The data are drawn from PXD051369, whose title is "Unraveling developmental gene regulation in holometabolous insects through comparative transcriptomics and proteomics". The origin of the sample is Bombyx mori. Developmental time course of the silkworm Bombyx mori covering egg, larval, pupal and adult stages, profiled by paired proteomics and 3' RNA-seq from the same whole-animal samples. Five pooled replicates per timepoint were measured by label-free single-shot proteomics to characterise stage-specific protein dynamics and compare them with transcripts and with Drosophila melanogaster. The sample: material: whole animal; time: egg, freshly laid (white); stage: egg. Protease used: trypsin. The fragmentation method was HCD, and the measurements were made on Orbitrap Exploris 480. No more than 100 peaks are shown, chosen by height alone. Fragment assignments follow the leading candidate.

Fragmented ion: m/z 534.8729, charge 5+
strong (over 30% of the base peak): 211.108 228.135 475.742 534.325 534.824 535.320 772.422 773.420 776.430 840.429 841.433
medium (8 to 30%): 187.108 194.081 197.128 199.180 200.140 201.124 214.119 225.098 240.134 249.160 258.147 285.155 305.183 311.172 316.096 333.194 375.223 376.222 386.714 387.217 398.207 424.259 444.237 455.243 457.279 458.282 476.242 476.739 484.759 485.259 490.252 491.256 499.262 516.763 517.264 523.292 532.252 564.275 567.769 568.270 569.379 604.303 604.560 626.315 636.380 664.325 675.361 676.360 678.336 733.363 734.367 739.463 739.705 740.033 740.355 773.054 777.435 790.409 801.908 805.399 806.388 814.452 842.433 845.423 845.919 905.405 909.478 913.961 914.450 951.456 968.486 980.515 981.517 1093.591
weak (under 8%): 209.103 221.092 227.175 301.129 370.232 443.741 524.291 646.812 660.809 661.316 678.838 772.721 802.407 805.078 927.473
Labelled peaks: y3+ 375.22, y4+ 490.25, y5+ 675.36, y6+ 772.42, y6++ 386.71, y7+ 909.48, y7++ 455.24, y8+ 980.52, y9+ 1093.59, y12++ 733.36, y13++ 801.91, y14++ 845.42, y15++ 913.96, y18+++ 739.71, y19+++ 772.72, y20+++ 805.08, b2+ 187.11, b3+ 258.15, b9++ 491.26, b12++ 660.81, b15+++ 564.28, b3-H2O+ 240.13, internal-PVN 311.17, internal-PK[+57.0215]DVE 626.32, y6++ M+1 387.22, b12++ M+1 661.32, y18+++ M+1 740.03, y19+++ M+1 773.05, y6+ M+1 773.42, y13++ M+1 802.41, y14++ M+1 845.92, y8+ M+1 981.52
Best candidate: VSAPVNLYHSHDAWLAHPK[+57.0215]DVEK (90%)
Modified residues: carbamidomethylation on K19
Formula: C121H180N34O35
Mass error: -2.6 ppm
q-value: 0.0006
Source protein: Egg-specific protein (693022, Q17219)
Location: 490-512
Protein's organism: Bombyx mori
Residues whose order the peaks leave open: V1-S2, N6-Y8, A13-W14, V21-K23